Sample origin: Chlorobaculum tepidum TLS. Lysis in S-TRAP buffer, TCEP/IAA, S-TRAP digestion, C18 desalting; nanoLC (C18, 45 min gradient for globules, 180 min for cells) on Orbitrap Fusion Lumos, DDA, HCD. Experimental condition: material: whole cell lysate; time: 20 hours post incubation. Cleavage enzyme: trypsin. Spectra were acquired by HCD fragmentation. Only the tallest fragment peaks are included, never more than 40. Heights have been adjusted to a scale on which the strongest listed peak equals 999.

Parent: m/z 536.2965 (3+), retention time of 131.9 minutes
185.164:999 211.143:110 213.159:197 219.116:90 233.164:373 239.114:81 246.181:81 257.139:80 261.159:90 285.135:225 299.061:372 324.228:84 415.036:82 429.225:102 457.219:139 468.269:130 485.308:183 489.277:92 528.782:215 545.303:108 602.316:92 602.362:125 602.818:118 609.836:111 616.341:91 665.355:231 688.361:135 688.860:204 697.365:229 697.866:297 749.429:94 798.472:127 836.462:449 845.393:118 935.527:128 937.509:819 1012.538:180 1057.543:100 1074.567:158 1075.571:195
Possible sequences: {"LFQPWHEALPAAVK": 0.90}
Modifications: none
Chemical formula: C78H115N19O18
Mass error: +0.6 ppm
Intensity explained: 19%
Cleavages seen: 6 of 13
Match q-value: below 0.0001
From protein: CobN protein, putative (CT0418, Q8KFA9)
Position in protein: 462-475
Neutral mass: 1605.868 Da
Stretches of unproven order: L1-F2, P4-W5, E7-L9, P10-A12, V13-K14
Explained peaks:
a2	233.164
y12-NH3(2+)	665.355
y5	485.308
y9(2+)	468.269
y9	935.527
y8	798.472
y11(2+)	609.836
b2	261.159
y2	246.181
Looks chimeric with: LVTAFHTSFLNTVR, 3+, precursor 535.96. Ions: b2 213.159, y4 489.277, y5 602.362, y6 749.429, y7 836.462, y8 937.509, y9 1074.567